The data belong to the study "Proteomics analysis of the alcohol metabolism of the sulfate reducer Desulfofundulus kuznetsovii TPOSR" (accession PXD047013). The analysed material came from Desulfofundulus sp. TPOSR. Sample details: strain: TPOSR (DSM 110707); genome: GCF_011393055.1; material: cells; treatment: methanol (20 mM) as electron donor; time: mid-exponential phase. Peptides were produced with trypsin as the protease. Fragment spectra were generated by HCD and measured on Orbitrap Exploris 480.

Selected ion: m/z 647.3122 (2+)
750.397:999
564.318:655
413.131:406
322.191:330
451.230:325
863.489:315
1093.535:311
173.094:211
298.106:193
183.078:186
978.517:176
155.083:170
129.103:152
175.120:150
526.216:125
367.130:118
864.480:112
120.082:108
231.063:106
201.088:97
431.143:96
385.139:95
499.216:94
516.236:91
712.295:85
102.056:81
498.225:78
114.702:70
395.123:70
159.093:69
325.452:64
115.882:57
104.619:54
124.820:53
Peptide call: EADDLWLEFR, 0.99
Formula: C59H84N14O19; Mass error: +4.7 ppm; Matched intensity: 80%; Bond coverage: 8 of 9; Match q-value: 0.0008; Observed mass: 1292.610 Da; Peptide ends: one end was not made by the enzyme; Residues whose order the peaks leave open: E1-A2
Matched peaks: 102.056 (a1) | 120.082 (Imm-F) | 159.093 (Imm-W) | 173.094 (a2) | 175.120 (y1) | 183.078 (b2-H2O) | 201.088 (b2) | 231.063 (int. DD) | 298.106 (b3-H2O) | 322.191 (y2) | 413.131 (b4-H2O) | 431.143 (b4) | 451.230 (y3) | 526.216 (b5-H2O) | 564.318 (y4) | 712.295 (b6-H2O) | 750.397 (y5) | 863.489 (y6) | 978.517 (y7) | 1093.535 (y8)